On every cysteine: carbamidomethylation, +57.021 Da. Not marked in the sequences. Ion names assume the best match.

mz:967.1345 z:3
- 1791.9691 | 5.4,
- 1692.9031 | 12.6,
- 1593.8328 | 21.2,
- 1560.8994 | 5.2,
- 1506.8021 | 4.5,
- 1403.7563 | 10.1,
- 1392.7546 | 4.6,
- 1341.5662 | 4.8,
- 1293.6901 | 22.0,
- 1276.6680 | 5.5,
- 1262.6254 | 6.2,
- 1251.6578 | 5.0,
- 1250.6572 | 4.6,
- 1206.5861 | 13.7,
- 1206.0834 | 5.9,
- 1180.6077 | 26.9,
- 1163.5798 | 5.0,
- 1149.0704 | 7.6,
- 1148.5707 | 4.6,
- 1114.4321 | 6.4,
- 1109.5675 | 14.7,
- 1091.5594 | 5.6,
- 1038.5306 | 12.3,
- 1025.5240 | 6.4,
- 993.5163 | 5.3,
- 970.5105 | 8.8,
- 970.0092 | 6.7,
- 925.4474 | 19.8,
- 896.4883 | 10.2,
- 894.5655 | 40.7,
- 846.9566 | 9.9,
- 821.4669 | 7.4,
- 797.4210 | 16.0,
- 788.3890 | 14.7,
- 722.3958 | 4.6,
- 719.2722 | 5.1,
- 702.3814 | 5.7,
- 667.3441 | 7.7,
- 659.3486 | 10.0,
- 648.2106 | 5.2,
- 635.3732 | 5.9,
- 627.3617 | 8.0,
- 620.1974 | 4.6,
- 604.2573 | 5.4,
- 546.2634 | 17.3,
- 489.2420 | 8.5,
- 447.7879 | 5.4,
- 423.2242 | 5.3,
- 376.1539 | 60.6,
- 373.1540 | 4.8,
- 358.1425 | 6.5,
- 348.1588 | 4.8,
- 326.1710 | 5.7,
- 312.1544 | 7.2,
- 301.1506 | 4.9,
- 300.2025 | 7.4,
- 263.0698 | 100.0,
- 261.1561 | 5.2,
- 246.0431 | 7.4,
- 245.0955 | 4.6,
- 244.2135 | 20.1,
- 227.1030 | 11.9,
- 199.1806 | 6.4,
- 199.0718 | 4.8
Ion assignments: 261.1561 is y3+ +GGK, 546.2634 is y6+ +GNN, 659.3486 is y7+ +I, 788.3890 is y8+ +E, 925.4474 is y9+ +H, 1038.5306 is y10+ +L, 1109.5675 is y11+ +A, 1180.6077 is y12+ +A, 1293.6901 is y13+ +I, 1392.7546 is y14+ +V, 1506.8021 is y15+ +N, 1593.8328 is y16+ +S, 797.4210 is y16++, 1692.9031 is y17+ +V, 846.9566 is y17++, 1791.9691 is y18+ +V, 896.4883 is y18++, 970.0092 is y19++ +M(+15.99), 1148.5707 is y22++ +DNQ, 1262.6254 is y24++ +LD, 263.0698 is b2+ +DM(+15.99), 376.1539 is b3+ +L, 489.2420 is b4+ +L, 1206.0834 is b22++, 1091.5594 is y11-H2O+, 1163.5798 is y12-NH3+, 1276.6680 is y13-NH3+, 1025.5240 is y20-NH3++, 199.0718 is b2-CH4SO+, 312.1544 is b3-CH4SO+, 358.1425 is b3-H2O+, 348.1588 is a3+, 301.1506 is VSN internal, 970.5105 is y19++ iso1, 1149.0704 is y22++ iso1, 1206.5861 is b22++ iso1
ID: DM(+15.99)LLDDNQM(+15.99)VVSNVIAALHEIGNNGGK [0.99]
Molecular formula: C120H199N35O44S2 | Calculated monoisotopic mass: 2898.3852 Da | Intensity explained: 69% | Bond coverage: 20 of 26 | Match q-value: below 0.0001 | Species: Entamoeba histolytica | Neutral mass: 2898.382 Da | Order taken from the database: D1-M2, D6-Q8, G25-K27

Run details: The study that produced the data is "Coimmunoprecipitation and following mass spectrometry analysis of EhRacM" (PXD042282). The sample analysed here came from Entamoeba histolytica HM-1:IMSS. Conditions of this sample: strain: HM-1:IMSS; material: trophozoites; genotype: empty vector (pEhEx-HA mock); treatment: DSP crosslinking; medium: BIS medium; extract: anti-HA co-immunoprecipitation eluate. The proteins were cleaved with trypsin. Instrument used: Orbitrap Fusion Lumos.